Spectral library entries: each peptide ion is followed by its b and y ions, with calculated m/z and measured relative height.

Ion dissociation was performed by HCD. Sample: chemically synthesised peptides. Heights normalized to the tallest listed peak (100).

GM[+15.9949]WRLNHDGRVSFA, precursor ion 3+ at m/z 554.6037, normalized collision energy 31
205.0641 (10%) b2
237.1234 (12%) y2
444.7198 (49%) y8++
456.2189 (22%) b7++
501.7412 (5%) y9++
513.7324 (39%) b8++
579.3250 (7%) y5
620.2936 (5%) b10++
636.3464 (88%) y6
660.3286 (7%) b5
713.3439 (22%) b12++
729.3735 (95%) y12++
751.3734 (100%) y7
774.3716 (41%) b6
786.8781 (12%) b13++
888.4323 (15%) y8

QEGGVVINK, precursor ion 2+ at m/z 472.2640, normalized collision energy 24
147.1128 (17%) y1
258.1085 (18%) b2
261.1557 (56%) y2
286.6920 (5%) y5++
343.7134 (8%) y7++
374.2398 (60%) y3
471.2198 (2%) b5
473.3082 (100%) y4
570.2882 (3%) b6
572.3766 (15%) y5
629.3981 (12%) y6
686.4196 (85%) y7
797.4152 (4%) b8
815.4622 (9%) y8

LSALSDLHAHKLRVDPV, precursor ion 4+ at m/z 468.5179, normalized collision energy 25
118.0863 (3%) y1
201.1234 (27%) b2
215.1390 (28%) y2
272.1605 (10%) b3
385.2445 (1%) b4
391.2280 (2%) y10+++
413.7609 (3%) y7++
428.9227 (13%) y11+++
482.2903 (2%) y8++
496.2757 (13%) y13+++
517.8089 (5%) y9++
533.9704 (40%) y14+++
552.9775 (5%) b15+++
557.6494 (53%) y15+++
585.3355 (4%) y5
586.3384 (9%) y10++
586.6601 (69%) y16+++
587.3224 (32%) b11++
642.8804 (10%) y11++
698.4196 (3%) y6
700.3876 (14%) b7
743.9099 (100%) y13++
800.4519 (43%) y14++
826.5145 (2%) y7
835.9705 (2%) y15++

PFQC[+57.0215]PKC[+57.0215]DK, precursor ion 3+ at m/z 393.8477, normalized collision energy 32
147.1128 (36%) y1
245.1284 (17%) b2
262.1397 (15%) y2
324.1627 (11%) y5++
373.1870 (22%) b3
404.1780 (23%) y6++
422.1704 (61%) y3
459.7017 (52%) b7++
468.2073 (8%) y7++
541.7415 (50%) y8++
550.2654 (27%) y4
647.3181 (100%) y5
807.3488 (69%) y6
918.3961 (11%) b7
935.4073 (6%) y7